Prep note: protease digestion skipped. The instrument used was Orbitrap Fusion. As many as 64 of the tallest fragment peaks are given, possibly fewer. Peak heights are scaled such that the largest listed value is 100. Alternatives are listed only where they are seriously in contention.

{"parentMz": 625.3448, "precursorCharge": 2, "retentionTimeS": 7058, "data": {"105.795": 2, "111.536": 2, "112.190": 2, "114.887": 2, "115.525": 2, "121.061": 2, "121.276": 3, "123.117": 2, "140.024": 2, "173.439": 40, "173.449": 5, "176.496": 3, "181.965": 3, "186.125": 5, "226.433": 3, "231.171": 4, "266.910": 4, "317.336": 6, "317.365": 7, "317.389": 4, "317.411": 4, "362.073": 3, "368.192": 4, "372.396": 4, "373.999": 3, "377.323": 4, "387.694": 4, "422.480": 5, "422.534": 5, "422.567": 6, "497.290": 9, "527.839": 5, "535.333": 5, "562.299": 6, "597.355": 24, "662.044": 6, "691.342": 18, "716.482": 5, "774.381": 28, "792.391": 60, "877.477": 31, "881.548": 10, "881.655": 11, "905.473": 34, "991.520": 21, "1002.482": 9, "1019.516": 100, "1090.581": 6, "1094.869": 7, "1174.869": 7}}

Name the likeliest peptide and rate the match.
RIYEETLNVL [high, 99%]

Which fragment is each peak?
* 231.171 = y2
* 387.694 = b6-H2O(2+)
* 562.299 = b4
* 691.342 = b5
* 774.381 = b6-H2O
* 792.391 = b6
* 877.477 = a7
* 905.473 = b7
* 991.520 = a8
* 1002.482 = b8-NH3
* 1019.516 = b8